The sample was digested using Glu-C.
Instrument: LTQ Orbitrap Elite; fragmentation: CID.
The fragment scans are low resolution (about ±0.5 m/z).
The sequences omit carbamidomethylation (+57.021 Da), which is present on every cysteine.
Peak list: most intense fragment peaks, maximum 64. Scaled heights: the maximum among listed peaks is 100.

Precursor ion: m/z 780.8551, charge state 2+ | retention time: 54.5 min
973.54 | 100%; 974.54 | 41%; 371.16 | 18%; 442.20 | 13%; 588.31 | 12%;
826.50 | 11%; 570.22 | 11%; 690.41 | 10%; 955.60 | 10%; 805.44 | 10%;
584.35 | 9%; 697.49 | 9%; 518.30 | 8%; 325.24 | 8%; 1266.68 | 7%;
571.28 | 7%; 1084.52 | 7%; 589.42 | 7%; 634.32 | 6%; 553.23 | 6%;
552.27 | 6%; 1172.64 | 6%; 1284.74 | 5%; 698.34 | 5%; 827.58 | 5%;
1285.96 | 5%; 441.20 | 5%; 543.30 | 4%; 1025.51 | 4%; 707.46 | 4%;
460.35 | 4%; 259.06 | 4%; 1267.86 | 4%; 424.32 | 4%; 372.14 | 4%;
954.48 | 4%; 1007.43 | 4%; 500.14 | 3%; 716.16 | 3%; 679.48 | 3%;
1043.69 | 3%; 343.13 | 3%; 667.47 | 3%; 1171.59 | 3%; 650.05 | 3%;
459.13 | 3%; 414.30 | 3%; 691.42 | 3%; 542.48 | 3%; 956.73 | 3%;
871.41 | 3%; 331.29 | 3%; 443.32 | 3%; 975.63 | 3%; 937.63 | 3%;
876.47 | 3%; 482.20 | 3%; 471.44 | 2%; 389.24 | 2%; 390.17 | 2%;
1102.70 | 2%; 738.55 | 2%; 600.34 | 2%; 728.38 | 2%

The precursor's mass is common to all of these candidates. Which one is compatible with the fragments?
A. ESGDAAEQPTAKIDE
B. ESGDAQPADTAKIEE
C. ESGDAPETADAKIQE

B
b and y ions matched: 6 for A, 17 for B and 8 for C.

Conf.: secure
Fragment matches:
518.30,y4
589.42,y5
690.41,y6
805.44,y7
876.47,y8
973.54,y9
1172.64,y11
389.24,b4
460.35,b5
588.31,b6
871.41,b9
1171.59,b12
1284.74,b13
259.06,y2-18
955.60,y9-18
1084.52,y10-17
371.16,b4-18
442.20,b5-18
570.22,b6-18
954.48,b10-18
1025.51,b11-18
1266.68,b13-18
728.38,a8
443.32,b5-18 M+1
691.42,y6 M+1
956.73,y9-18 M+1
974.54,y9 M+1
1267.86,b13-18 M+1